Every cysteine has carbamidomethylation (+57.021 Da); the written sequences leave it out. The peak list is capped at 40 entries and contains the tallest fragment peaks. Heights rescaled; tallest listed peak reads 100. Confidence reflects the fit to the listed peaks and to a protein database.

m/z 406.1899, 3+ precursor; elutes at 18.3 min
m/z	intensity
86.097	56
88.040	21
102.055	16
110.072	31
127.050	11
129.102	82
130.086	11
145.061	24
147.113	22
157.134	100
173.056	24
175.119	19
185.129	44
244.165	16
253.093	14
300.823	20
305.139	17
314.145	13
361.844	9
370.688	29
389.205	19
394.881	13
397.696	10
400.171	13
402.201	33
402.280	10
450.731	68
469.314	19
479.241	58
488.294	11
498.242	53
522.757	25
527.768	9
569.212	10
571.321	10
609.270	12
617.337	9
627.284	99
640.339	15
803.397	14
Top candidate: DGSGPGEEGKQR
Estimated confidence: 0.99
Not ruled out: n/a
Chemical formula: C47H77N17O21
Calculated monoisotopic mass: 1215.5480 Da
Error: -0.1 ppm
Share of listed intensity explained: 29%
Bonds covered: 7 of 11
Precursor neutral mass: 1215.548 Da
Order not shown by the fragments: D1-G2, G6-E7, G9-Q11
What each peak is: 88.040 is a1, 102.055 is imm E, 145.061 is a2, 173.056 is b2, 175.119 is y1, 402.201 is y7^2, 450.731 is y8^2, 479.241 is y9^2, 488.294 is y4, 522.757 is y10^2, 617.337 is y5, 803.397 is y7

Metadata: Species: Homo sapiens. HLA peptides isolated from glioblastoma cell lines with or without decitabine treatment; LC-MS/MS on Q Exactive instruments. Experimental condition: material: glioblastoma cell line cells. How were the ions fragmented? By HCD.